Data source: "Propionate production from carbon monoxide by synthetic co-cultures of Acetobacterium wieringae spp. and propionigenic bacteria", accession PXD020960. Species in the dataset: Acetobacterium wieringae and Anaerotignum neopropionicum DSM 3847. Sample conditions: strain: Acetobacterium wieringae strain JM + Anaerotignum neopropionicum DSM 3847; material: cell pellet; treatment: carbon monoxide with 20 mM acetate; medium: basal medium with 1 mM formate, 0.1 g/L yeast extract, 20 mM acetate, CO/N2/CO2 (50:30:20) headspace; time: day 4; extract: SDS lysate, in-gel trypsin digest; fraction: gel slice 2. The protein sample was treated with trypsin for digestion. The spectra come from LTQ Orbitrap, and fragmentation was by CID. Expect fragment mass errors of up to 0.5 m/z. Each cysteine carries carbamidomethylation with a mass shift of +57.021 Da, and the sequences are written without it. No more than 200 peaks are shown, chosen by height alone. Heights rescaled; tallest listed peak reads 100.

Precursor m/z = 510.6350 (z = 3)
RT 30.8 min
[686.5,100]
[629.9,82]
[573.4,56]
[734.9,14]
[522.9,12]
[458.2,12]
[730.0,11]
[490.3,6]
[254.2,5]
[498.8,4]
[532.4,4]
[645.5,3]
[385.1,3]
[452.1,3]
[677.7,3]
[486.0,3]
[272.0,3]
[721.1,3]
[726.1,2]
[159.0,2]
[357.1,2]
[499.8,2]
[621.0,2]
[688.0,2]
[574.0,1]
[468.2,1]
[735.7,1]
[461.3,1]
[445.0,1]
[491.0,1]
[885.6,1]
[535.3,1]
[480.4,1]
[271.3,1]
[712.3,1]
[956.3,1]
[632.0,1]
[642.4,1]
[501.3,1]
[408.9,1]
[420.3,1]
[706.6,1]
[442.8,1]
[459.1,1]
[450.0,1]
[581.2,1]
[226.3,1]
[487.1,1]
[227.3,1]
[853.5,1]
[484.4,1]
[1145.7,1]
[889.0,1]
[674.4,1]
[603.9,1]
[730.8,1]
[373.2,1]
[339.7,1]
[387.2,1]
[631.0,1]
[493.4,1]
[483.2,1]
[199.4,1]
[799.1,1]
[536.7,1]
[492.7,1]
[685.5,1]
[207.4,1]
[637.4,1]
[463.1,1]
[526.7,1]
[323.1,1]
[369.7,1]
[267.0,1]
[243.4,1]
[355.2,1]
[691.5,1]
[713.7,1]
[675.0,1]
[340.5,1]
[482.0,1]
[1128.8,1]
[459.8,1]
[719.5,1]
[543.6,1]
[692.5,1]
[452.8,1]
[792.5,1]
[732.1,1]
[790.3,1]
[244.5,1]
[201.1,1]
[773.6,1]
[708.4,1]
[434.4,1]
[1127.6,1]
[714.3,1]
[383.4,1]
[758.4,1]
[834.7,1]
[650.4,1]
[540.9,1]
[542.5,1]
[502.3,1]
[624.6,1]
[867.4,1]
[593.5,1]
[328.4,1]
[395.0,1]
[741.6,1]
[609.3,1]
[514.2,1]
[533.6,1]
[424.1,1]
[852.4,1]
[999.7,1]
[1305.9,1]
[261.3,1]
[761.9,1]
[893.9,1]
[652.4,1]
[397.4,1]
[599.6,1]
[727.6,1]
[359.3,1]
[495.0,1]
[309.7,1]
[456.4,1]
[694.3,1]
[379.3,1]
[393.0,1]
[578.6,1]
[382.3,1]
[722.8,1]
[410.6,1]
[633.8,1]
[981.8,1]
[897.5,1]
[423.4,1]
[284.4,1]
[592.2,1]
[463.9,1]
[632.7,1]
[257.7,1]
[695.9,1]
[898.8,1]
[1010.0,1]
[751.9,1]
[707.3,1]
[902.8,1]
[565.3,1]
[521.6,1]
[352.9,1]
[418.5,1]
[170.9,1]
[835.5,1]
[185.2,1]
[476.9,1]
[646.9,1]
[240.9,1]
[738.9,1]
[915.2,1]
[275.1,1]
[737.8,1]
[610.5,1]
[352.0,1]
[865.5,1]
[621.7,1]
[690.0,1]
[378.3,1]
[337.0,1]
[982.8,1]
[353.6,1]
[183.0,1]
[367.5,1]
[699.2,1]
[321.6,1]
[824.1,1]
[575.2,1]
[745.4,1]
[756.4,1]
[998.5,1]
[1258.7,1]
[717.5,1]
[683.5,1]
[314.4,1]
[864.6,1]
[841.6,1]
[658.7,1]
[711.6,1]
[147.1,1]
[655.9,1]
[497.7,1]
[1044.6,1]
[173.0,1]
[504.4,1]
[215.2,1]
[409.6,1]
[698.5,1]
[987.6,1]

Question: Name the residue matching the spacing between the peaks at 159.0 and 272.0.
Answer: The spacing of 113.0 matches leucine or isoleucine (L/I), whose residue mass is 113.1.

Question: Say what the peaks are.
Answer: y5 = 532.4; y6 = 645.5; y10 2+ = 522.9; y11 2+ = 573.4; y12 2+ = 629.9; y13 2+ = 686.5; y14 2+ = 730.0; b2 = 159.0; b3 = 272.0; b4 = 385.1; y12-H2O 2+ = 621.0; y14-H2O 2+ = 721.1; b3-H2O = 254.2; a4 = 357.1; y13 3+ or a5 = 458.2; y5 13C = 533.6

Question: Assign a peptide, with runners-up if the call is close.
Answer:
#1 ASLITGVDKLANTVK (0.99)

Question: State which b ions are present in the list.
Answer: b2, b3 and b4.